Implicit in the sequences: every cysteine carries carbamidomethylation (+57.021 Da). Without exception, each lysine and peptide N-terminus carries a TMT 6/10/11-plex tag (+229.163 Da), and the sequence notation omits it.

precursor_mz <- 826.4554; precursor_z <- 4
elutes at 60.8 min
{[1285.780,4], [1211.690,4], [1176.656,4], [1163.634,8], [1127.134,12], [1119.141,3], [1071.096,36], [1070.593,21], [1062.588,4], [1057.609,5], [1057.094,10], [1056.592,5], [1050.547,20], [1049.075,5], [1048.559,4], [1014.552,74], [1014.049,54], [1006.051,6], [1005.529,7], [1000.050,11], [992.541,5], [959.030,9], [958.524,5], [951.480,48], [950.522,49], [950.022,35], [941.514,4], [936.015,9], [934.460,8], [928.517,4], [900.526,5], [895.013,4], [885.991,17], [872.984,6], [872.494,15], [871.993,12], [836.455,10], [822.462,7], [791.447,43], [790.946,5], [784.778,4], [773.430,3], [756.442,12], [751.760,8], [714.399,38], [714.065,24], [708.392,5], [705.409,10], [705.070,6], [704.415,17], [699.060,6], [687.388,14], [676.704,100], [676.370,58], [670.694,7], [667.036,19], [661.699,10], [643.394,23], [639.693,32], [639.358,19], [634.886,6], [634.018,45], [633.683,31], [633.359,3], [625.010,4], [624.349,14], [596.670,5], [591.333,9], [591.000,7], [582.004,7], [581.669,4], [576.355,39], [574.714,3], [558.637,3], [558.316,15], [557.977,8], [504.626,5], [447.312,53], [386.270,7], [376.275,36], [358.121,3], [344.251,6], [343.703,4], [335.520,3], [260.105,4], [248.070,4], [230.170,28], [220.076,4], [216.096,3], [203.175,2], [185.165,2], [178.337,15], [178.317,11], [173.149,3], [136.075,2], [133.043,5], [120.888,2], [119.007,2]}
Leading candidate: RPACTLKPECVQQLLVCSQEAK
Estimated confidence: 0.99
Theoretical neutral mass: 3301.7917 Da; Bond coverage: 17 of 21; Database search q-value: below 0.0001; Source protein: Cytidine deaminase (CDA, P32320); Location: 5-26; Precursor neutral mass: 3301.792 Da; Residues whose order the peaks leave open: P2-C4, T5-L6, P8-E9
Labelled peaks: 133.043: immonium C(cam) | 216.096: SQ internal | 220.076: CS-CO internal | 230.170: tag ion | 248.070: CS internal | 260.105: CV internal | 343.703: y4-H2O²⁺ | 376.275: y1 | 386.270: b1 | 447.312: y2 | 504.626: b9³⁺ | 557.977: b10³⁺ | 558.316: b10³⁺ iso1 | 576.355: y3 | 591.000: b11³⁺ | 591.333: b11³⁺ iso1 | 633.683: b12³⁺ | 634.018: b12³⁺ iso1 | 634.886: b7-NH3²⁺ | 643.394: b7²⁺ | 676.370: b13³⁺ | 676.704: b13³⁺ iso1 | 687.388: y4-NH3 | 704.415: y4 | 714.065: b14³⁺ | 714.399: b4 | 751.760: b15³⁺ | 756.442: b9²⁺ | 773.430: y5-H2O | 784.778: b16³⁺ | 791.447: y5 | 836.455: b10²⁺ | 885.991: b11²⁺ | 900.526: a6 | 928.517: b6 | 934.460: y6-NH3 | 941.514: b12-NH3²⁺ | 950.022: b12²⁺ | 950.522: b12²⁺ iso1 | 951.480: y6 | 1005.529: b13-NH3²⁺ | 1014.049: b13²⁺ | 1014.552: b13²⁺ iso1 | 1050.547: y7 | 1070.593: b14²⁺ | 1071.096: b14²⁺ iso1 | 1127.134: b15²⁺ | 1163.634: y8 | 1176.656: b16²⁺ | 1285.780: b7

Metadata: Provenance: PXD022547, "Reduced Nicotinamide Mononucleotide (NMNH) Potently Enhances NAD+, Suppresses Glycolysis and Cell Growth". The sample was prepared from Homo sapiens. Recorded for this sample: material: cultured cells. For digestion, trypsin was used. Instrument: Orbitrap Fusion Lumos (fragmentation by HCD).